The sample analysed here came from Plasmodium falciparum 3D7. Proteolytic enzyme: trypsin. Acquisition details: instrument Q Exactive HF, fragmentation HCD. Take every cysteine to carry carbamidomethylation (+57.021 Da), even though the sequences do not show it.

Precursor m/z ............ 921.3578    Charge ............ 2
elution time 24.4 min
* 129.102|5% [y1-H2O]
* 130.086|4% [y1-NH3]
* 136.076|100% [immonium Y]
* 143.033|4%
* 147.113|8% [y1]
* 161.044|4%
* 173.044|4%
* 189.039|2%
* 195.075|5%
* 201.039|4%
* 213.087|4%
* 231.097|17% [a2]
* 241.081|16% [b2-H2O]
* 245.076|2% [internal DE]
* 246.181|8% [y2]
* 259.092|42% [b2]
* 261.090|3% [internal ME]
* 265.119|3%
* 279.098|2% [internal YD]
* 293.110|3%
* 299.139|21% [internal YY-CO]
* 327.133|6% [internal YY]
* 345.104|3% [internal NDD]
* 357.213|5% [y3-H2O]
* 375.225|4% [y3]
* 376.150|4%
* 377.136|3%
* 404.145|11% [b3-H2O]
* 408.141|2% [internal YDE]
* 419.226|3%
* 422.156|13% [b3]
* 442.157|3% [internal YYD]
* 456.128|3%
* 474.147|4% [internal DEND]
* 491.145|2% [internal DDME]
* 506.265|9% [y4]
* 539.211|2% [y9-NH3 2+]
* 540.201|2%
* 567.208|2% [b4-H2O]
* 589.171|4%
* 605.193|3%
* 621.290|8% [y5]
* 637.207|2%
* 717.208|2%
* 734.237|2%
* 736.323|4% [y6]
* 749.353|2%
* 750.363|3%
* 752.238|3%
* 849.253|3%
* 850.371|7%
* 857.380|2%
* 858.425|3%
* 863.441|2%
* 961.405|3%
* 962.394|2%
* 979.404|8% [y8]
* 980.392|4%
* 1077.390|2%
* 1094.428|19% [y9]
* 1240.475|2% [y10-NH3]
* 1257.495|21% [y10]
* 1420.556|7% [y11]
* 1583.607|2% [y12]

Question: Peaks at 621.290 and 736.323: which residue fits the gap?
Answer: The distance between the peaks is 115.033, which fits the residue mass of aspartate (D), 115.027.

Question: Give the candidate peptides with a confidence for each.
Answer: EEYYYDENDDMEVK [99%]

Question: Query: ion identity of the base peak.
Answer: m/z 136.076 is identified as immonium Y, representing the immonium ion of tyrosine.